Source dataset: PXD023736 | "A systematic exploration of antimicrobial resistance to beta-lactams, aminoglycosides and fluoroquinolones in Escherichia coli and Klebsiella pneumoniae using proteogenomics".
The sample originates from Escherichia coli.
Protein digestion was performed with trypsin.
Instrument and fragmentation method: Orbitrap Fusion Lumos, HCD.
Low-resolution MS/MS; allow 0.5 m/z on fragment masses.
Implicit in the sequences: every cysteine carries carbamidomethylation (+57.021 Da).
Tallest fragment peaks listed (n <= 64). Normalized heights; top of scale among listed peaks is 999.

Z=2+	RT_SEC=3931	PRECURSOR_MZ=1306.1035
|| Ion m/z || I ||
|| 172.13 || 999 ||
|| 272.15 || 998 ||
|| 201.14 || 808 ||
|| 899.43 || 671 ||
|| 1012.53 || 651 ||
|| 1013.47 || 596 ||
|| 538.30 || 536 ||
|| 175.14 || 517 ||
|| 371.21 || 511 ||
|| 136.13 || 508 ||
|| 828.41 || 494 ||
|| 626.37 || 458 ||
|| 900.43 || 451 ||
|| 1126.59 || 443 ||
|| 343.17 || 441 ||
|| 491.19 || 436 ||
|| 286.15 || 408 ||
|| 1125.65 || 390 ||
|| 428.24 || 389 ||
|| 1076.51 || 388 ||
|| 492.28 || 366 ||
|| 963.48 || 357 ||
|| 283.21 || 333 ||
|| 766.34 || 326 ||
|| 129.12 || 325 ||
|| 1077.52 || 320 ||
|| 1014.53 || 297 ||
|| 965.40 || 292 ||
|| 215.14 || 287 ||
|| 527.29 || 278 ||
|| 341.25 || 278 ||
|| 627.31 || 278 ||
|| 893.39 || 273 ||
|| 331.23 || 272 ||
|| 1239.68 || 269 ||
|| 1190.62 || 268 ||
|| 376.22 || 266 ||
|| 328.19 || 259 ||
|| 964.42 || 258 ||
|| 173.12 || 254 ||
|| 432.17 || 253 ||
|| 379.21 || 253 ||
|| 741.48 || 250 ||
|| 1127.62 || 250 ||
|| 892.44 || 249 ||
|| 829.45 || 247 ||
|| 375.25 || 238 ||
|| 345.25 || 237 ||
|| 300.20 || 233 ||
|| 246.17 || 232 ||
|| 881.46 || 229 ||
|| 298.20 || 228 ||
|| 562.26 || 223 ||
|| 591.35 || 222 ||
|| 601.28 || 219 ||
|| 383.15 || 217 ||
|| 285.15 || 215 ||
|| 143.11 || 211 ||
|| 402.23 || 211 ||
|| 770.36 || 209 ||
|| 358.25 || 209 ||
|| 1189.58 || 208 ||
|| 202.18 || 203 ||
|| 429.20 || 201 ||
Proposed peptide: AEAVCSQDAM(ox)DDIILASDVVM(ox)VAR
Confidence: high, 99%
Share of listed intensity explained: 28% | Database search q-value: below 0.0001
Fragment matches: y1 at 175.14; y2 at 246.17; y3 at 345.25; y5 at 591.35; y8 at 892.44; y9 at 963.48; y10 at 1076.51; y11 at 1189.58; b2 at 201.14; b3 at 272.15; b4 at 371.21; y3-17 at 328.19; b6-17 at 601.28; a4 at 343.17; y9 iso1 at 964.42; y10 iso1 at 1077.52